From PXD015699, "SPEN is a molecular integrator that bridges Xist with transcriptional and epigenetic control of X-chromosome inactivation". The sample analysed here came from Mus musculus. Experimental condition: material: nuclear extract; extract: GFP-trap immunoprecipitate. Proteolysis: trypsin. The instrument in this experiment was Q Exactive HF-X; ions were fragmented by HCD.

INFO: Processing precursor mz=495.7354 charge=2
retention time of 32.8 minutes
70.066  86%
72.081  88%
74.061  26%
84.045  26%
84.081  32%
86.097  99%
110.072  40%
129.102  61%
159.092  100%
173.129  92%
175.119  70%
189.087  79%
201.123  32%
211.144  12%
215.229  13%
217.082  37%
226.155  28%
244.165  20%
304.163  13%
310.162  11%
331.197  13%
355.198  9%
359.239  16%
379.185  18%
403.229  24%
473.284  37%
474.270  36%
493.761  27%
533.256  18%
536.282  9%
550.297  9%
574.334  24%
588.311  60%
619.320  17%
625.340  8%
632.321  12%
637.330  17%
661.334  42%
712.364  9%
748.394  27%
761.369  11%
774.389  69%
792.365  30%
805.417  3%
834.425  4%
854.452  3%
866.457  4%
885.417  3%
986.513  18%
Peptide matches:
1. SEWNAVER - confident, 99%
Modifications: none
Theoretical neutral mass: 989.4567 Da
Precursor error: -0.4 ppm
Intensity explained: 40%
Cleavages seen: 6 of 7
Protein match: Pescadillo homolog (Pes1, Q9EQ61)
Position in protein: 99-106
Protein's organism: Mus musculus
Annotated peaks:
  175.119 y1
  304.163 y2
  403.229 y3
  474.270 y4
  588.311 y5
  774.389 y6
  217.082 b2
  379.185 y6-NH3++
  885.417 y7-H2O
  189.087 a2
  72.081 Imm-V
  84.045 Imm-E-H2O
  159.092 Imm-W